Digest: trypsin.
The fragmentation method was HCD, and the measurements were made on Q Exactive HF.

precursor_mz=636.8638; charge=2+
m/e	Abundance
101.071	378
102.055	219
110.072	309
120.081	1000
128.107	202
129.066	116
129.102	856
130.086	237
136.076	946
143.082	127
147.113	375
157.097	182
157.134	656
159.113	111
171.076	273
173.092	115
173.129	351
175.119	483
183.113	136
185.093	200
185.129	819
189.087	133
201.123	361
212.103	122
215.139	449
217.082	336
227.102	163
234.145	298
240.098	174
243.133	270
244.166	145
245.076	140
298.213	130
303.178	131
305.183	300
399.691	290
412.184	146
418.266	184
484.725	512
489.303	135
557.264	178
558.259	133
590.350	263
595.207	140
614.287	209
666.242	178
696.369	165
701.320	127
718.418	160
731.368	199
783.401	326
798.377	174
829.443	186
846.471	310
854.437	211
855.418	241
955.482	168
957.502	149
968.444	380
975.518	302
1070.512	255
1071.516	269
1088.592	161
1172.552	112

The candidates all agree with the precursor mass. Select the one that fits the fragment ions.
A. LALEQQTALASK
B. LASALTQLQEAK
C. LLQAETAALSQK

The answer is LALEQQTALASK, option A.

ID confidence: 0.99
Peaks accounted for: immonium Q (101.071); immonium E (102.055); y1-H2O (129.102); y1-NH3 (130.086); y1 (147.113); a2 (157.134); b2 (185.129); y2 (234.145); b3 (298.213); y3 (305.183); y4 (418.266); y5 (489.303); y6 (590.350); y8-NH3 (829.443); y8 (846.471); y9-H2O (957.502); y9 (975.518); y10 (1088.592)